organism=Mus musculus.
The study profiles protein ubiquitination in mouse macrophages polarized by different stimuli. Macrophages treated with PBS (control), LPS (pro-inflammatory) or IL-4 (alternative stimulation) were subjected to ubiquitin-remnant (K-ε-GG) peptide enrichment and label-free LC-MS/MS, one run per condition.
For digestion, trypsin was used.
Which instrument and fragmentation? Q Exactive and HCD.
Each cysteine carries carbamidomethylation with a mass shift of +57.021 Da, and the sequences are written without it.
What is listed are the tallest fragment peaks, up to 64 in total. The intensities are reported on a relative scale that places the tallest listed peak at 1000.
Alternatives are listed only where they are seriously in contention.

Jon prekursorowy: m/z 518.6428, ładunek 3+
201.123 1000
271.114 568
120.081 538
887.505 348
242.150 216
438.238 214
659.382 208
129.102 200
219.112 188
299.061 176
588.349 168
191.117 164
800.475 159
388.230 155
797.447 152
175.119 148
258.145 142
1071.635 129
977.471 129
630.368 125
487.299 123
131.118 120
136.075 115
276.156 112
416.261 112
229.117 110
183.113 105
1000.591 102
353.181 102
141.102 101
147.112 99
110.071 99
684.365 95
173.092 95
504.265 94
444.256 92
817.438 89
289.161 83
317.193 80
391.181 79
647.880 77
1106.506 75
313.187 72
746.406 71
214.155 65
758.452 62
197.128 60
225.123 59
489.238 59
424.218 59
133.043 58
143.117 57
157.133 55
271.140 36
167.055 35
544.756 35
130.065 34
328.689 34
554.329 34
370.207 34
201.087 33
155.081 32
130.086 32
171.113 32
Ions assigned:
y1 +R	175.119
y2 +N	289.161
y3 +V	388.230
y4 +K(gg)	630.368
y6 +GL	800.475
y7 +S	887.505
y7(2+)	444.256
y8 +I	1000.591
y9 +A	1071.635
b2 +IQ	242.150
b3 +Q	370.207
b5 +LA	554.329
y11-H2O(2+)	647.880
b2-NH3	225.123
b3-NH3	353.181
a2	214.155
ISG internal	258.145
QLA internal	313.187
Ranking:
  IQQLAISGLK(gg)VNR (prob. 0.99)
Mods: a diglycine remnant of ubiquitin on K10
Molecular formula: C67H120N22O20
Calculated mass: 1552.9049 Da
Intensity explained: 26%
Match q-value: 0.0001
Observed mass: 1552.907 Da